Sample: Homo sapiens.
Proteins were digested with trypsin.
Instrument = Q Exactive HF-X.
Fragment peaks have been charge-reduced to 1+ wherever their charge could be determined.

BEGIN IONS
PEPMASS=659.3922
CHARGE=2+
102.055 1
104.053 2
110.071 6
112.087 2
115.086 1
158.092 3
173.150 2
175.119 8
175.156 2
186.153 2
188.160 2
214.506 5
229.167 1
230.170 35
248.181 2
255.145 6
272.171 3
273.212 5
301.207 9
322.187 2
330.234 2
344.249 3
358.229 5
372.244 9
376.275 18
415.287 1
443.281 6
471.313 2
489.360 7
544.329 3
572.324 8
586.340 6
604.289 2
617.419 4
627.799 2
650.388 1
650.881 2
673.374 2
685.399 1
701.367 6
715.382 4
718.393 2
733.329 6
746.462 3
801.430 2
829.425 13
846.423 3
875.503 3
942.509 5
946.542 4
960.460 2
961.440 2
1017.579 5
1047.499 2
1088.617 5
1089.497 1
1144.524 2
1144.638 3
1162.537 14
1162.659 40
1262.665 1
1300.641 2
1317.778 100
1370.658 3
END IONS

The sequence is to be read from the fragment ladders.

The 2+ precursor ion, m/z 659.3922, has neutral mass 1316.770 Da.

Start at 19.018 (water plus a proton) and follow the y series from the C-terminus:
y1 376.275: +357.257 = K(+229.16)
y2 489.360: +113.085 = L/I
y3 617.419: +128.059 = Q
y4 746.462: +129.043 = E
y5 875.503: +129.041 = E
y6 946.542: +71.039 = A
y7 1017.579: +71.037 = A
Going from the last y ion to the whole peptide (MH+): 300.20 = A with the terminal +229.16

From the N-terminus, the b series, with one proton (1.007) as its origin:
b1 301.207: +300.200 = A with the terminal +229.16
b2 372.244: +71.037 = A
b3 443.281: +71.037 = A
b4 572.324: +129.043 = E
b5 701.367: +129.043 = E
b6 829.425: +128.058 = Q
b7 942.509: +113.084 = L/I
The last b ion falls 357.26 short of MH+ minus water, which corresponds to K(+229.16)

The spectrum is assigned to [TMT6plex]-AAAEEQIK[TMT6plex], calculated mass 1316.771 Da. The steps do not tell L from I, so the letters chosen there are not shown by the ladders.

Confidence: confident, 99%
Interpreted peaks:
y1+	376.275
y2+	489.360
y3+	617.419
y4+	746.462
y5+	875.503
y6+	946.542
y7+	1017.579
b1+	301.207
b2+	372.244
b3+	443.281
b4+	572.324
b5+	701.367
b6+	829.425
b7+	942.509
a1+	273.212
a2+	344.249
a3+	415.287
a4+	544.329
a5+	673.374
a6+	801.430
precursor-H2O++	650.388
precursor-NH3++	650.881
precursor+	1317.778
imm E	102.055
cleaved tag	230.170